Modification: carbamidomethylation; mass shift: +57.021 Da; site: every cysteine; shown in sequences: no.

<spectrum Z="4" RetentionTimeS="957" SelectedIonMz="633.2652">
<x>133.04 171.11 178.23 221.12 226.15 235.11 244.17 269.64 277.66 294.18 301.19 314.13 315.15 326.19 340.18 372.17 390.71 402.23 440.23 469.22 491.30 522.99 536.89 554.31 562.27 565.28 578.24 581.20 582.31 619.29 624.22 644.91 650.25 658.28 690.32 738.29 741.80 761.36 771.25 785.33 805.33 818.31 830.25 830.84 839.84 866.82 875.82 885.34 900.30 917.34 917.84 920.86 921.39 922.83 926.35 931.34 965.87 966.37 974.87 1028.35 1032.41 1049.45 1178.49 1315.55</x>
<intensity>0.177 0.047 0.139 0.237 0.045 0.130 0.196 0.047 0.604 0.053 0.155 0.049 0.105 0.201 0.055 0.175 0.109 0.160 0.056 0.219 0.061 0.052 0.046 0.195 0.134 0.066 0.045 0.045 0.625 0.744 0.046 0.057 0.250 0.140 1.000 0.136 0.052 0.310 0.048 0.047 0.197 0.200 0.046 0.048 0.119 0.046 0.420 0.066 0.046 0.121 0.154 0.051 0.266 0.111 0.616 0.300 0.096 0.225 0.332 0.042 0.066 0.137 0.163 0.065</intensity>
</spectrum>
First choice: (+26.02)-CKGPLPTDCCHEQCAAGCTGPK, fairly high
Modified residues: an acetaldehyde adduct on the N-terminus
Calculated mass: 2529.0327 Da
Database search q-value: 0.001
Protein: Receptor tyrosine-protein kinase erbB-2 (ERBB2, P04626)
Protein positions: 227-248
Protein's organism: Homo sapiens
Observed mass: 2529.032 Da
Order not fixed by the main ion series: C1-K2, P21-K22
Interpreted peaks: [(690.32, "y7"), (619.29, "y6"), (582.31, "b5"), (926.35, "y16^2"), (875.82, "y15^2"), (974.87, "y17^2"), (761.36, "y8"), (921.39, "y9"), (650.25, "y17^3"), (966.37, "y17-17^2"), (469.22, "b4"), (818.31, "y14^2"), (805.33, "b13^2"), (244.17, "y2"), (554.31, "a5"), (133.04, "immonium C(cam)"), (372.17, "b3"), (1178.49, "y11"), (402.23, "y4"), (301.19, "y3"), (917.84, "y16-17^2"), (658.28, "y12^2"), (1049.45, "y10"), (738.29, "y13^2"), (562.27, "y5"), (235.11, "b4^2"), (917.34, "y16-18^2"), (390.71, "b7^2"), (315.15, "b2"), (965.87, "y17-18^2"), (565.28, "b5-17"), (885.34, "b14^2"), (1032.41, "y10-17"), (1315.55, "y12"), (340.18, "b6^2"), (920.86, "b15^2"), (314.13, "PTD internal"), (771.25, "PTDCCH internal"), (866.82, "y15-18^2"), (226.15, "y2-18")]

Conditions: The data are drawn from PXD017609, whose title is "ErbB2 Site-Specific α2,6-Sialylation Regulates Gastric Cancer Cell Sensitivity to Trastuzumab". Source organism: Homo sapiens. Conditions of this sample: material: ErbB2 immunoprecipitate, gel band. Proteolytic enzyme: trypsin. Acquisition: HCD on Orbitrap Fusion.